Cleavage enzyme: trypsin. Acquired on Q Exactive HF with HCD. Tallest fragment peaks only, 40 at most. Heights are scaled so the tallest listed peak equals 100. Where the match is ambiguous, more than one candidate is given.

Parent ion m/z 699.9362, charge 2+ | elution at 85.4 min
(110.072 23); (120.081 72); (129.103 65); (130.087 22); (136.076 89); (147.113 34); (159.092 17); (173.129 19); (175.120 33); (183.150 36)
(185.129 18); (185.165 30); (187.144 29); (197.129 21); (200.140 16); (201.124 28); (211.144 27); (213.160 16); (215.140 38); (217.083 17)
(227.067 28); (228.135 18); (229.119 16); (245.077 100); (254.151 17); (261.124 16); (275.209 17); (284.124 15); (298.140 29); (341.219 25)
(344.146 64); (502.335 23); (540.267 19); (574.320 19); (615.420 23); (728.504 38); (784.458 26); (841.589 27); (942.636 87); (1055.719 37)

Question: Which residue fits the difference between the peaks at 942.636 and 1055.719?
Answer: With a residue mass of 113.084, leucine or isoleucine (L/I) matches the gap of 113.083.

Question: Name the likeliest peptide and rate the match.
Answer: EDVITILLNLKK (secure)

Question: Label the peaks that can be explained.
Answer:
mz,ion
147.113,y(1)+
275.209,y(2)+
502.335,y(4)+
615.420,y(5)+
728.504,y(6)+
841.589,y(7)+
942.636,y(8)+
1055.719,y(9)+
245.077,b(2)+
344.146,b(3)+
129.103,y(1)-H2O+
130.087,y(1)-NH3+
227.067,b(2)-H2O+
540.267,b(5)-H2O+
217.083,a(2)+
185.165,internal-VI-CO
187.144,internal-IT-CO
197.129,internal-IT-H2O
200.140,internal-LN-CO
213.160,internal-VI
215.140,internal-IT
228.135,internal-LN
341.219,internal-LLN

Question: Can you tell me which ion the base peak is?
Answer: The peak at m/z 245.077 is the ion b(2)+, which here means the first 2 residues (ED), charge 1+.

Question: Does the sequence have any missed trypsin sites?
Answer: 1, located after K11.

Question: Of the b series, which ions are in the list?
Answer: b2 and b3.

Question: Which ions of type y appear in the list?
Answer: y1, y2, y4, y5, y6, y7, y8 and y9.